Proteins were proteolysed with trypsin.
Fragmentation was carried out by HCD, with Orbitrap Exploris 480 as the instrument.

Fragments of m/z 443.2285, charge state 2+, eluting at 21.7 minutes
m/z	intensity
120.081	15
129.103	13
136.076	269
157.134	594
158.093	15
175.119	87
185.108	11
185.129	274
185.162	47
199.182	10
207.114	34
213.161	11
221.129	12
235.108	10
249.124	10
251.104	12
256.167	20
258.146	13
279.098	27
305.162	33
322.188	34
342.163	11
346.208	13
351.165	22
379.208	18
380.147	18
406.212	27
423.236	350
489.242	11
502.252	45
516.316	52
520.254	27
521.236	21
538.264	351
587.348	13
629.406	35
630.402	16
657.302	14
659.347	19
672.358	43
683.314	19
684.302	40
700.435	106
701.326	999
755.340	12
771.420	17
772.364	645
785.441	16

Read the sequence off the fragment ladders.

At charge 2+, a precursor m/z of 443.2285 gives a neutral mass of 884.442 Da.

The y ions, taken from the C-terminus, build up from water plus a proton (19.018):
y1 175.119: +156.101 = R
y2 322.188: +147.069 = F
y3 423.236: +101.048 = T
y4 538.264: +115.028 = D
y5 701.326: +163.062 = Y
y6 772.364: +71.038 = A
How far from the last y ion to MH+? 113.09 = L/I

It matches LAYDTFR, which is 884.439 Da by calculation. The steps do not tell L from I, so the letters chosen there are not shown by the ladders.

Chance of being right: 99%
Annotated peaks: [(701.33, "y5"), (772.36, "y6"), (157.13, "a2"), (538.26, "y4"), (423.24, "y3"), (185.13, "b2"), (136.08, "imm. Y"), (175.12, "y1"), (684.30, "y5-NH3"), (207.11, "internal-AY-CO"), (322.19, "y2"), (305.16, "y2-NH3"), (520.25, "y4-H2O"), (406.21, "y3-NH3"), (279.10, "internal-YD"), (351.17, "y5 2+"), (521.24, "y4-NH3"), (683.31, "y5-H2O"), (380.15, "internal-YDT"), (158.09, "y1-NH3"), (120.08, "imm. F"), (251.10, "internal-YD-CO"), (221.13, "internal-TF-CO"), (755.34, "y6-NH3"), (342.16, "y5-H2O 2+"), (235.11, "internal-AY"), (249.12, "internal-TF")]